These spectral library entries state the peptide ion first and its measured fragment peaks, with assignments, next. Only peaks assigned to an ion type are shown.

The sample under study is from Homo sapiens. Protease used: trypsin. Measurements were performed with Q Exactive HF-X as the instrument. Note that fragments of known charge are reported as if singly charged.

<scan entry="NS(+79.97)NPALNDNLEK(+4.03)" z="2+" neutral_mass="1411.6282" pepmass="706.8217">
<Mz>262.1696 280.1817 282.0499 298.1154 457.2072 466.2032 507.3107 511.2504 579.2864 622.3407 625.2895 736.3796 849.4658 920.5065 1017.5552</Mz>
<int>3 5 5 23 3 5 8 3 3 6 3 25 27 19 100</int>
<label>"y2-18" "y2" "b2" "b3-98" "LNDN internal" "b5-98" "y4" "PALND internal" "b6-98" "y5" "PALNDN internal" "y6" "y7" "y8" "y9"</label>
</scan>
Confidence: 99%

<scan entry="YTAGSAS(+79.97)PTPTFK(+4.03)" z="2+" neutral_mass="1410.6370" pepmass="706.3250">
<Mz>216.0984 230.1144 237.1241 247.1088 265.1188 298.2072 318.1464 478.2969 489.7657 496.3094 525.2844 624.8053 676.3924 694.4098 763.4323 834.4789 835.4708 861.4116 932.4480 978.5234 979.5403 1019.4769 1049.5612 1076.4962 1129.5300 1147.5479 1148.5328 1150.6027 1248.5756</Mz>
<int>7 6 83 75 32 13 23 9 9 80 10 11 7 76 24 25 11 12 9 53 17 12 100 36 11 34 10 19 8</int>
<label>"AGS internal" "TAG internal" "a2" "b2-18" "b2" "y2" "b3-18" "y4-18" "y10-98(2+)" "y4" "y11-98(2+)" "y12(2+)" "y6-18" "y6" "y7-98" "y8-98" "y8-98 13C" "y7" "y8" "y10-98" "y10-98 13C" "y9" "y11-98" "y10" "y11-18" "y11" "y11 13C" "y12-98" "y12"</label>
</scan>
Confidence: 99%